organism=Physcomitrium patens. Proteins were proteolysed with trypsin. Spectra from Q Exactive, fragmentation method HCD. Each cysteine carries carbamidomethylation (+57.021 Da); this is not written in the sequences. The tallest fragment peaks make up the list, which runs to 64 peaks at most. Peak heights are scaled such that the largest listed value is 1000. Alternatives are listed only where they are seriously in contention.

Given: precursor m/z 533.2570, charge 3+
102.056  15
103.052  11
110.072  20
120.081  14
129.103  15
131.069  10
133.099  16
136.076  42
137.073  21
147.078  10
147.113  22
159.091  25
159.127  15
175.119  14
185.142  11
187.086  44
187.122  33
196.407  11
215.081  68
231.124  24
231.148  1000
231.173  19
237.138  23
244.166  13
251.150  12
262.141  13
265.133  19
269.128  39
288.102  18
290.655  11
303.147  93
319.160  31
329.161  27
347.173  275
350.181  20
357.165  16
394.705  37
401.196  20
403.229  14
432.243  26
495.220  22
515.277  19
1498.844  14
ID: LHEDINEEWIGDK (good)
PTMs: none
Chemical formula: C70H104N18O25
Mass error: +4.5 ppm
Share of listed intensity explained: 9%
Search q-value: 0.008
Matched peaks: 102.056 is immonium E | 110.072 is immonium H | 129.103 is y(1)-H2O | 147.113 is y(1) | 159.091 is immonium W | 251.150 is b(2) | 262.141 is y(2) | 319.160 is y(3) | 432.243 is y(4) | 495.220 is b(4)